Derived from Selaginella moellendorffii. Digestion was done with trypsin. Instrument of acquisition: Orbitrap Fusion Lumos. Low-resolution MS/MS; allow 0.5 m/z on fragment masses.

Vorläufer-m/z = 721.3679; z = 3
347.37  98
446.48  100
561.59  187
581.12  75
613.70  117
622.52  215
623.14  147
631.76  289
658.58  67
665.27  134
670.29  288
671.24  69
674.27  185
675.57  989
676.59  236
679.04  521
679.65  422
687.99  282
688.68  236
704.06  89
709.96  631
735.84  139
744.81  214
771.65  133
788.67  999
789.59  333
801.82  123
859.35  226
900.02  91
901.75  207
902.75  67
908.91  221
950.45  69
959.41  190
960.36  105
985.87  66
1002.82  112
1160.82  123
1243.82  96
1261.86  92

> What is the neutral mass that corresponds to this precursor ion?
Subtract 1.00728 from the m/z and multiply the result by 3: 2161.082 Da.

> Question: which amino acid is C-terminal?
R, that is, arginine.

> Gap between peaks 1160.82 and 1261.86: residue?
A residue mass of 101.05, that of threonine (T), matches the observed gap of 101.04.

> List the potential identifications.
ENALEHVFGYTILNDVTAR [0.99]

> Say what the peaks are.
347.37 y3
446.48 y4
561.59 y5
581.12 b10++
622.52 b11-H2O++
631.76 b11++
658.58 y6-NH3
675.57 y6
676.59 y6 M+1
687.99 b12++
744.81 b13++
771.65 y7-NH3
788.67 y7
789.59 y7 M+1
801.82 b14++
859.35 b15++ or y15-H2O++
901.75 y8
902.75 y8 M+1
908.91 b16++
950.45 b17-H2O++
959.41 b17++
1002.82 y9
1160.82 b10
1243.82 b11-H2O
1261.86 b11

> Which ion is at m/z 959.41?
m/z 959.41 is labelled b17++, which refers to the first 17 residues (ENALEHVFGYTILNDVT), charge 2+.

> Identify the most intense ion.
The peak at m/z 788.67 is y7: the last 7 residues (LNDVTAR), charge 1+.

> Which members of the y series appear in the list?
y3, y4, y5, y6, y7, y8 and y9.

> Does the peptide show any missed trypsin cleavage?
There are none.